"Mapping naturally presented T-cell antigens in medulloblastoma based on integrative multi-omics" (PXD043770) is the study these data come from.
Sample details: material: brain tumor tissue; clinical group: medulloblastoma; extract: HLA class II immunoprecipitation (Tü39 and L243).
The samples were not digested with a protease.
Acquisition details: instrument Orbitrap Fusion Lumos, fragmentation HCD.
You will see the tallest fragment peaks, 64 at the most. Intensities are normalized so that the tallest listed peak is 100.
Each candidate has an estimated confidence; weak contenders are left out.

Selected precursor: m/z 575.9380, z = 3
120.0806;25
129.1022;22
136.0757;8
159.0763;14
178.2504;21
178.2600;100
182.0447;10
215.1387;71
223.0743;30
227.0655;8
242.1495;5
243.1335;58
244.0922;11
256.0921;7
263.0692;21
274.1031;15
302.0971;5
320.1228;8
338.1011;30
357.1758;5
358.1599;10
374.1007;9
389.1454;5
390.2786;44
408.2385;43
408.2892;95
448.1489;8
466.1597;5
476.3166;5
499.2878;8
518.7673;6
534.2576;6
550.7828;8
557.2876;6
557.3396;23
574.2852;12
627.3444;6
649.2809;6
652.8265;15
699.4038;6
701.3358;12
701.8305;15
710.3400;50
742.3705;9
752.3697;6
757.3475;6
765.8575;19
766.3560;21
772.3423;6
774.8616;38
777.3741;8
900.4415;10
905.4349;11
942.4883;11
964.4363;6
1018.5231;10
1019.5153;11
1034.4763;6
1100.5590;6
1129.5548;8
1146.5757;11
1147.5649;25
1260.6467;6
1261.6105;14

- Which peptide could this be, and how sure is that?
  IEDGFSLKEQLQDM[Oxidation]G
Reliability: very strong, 99%
Runners-up: n/a

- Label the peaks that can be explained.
  215.1387 is a2, 243.1335 is b2, 223.0743 is y2, 338.1011 is y3, 120.0806 is immonium F, 1147.5649 is b10, 274.1031 is y3-64, 159.0763 is y2-64, 574.2852 is b10(2+), 358.1599 is b3, 900.4415 is y8-64, 448.1489 is y4-18, 499.2878 is LKEQ internal, 320.1228 is DGF internal, 1129.5548 is b10-18, 649.2809 is b6, 772.3423 is y7-64, 752.3697 is b13(2+), 964.4363 is y8, 1100.5590 is y10-64, 1260.6467 is b11, 302.0971 is EDG internal, 357.1758 is LQD internal, 466.1597 is y4

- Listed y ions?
  y2, y3, y4 and y8.

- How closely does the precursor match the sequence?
  Against the calculated m/z of 575.9382, the error is -0.3 ppm.

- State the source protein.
  Antithrombin-III (SERPINC1, P01008), residues 357 to 371.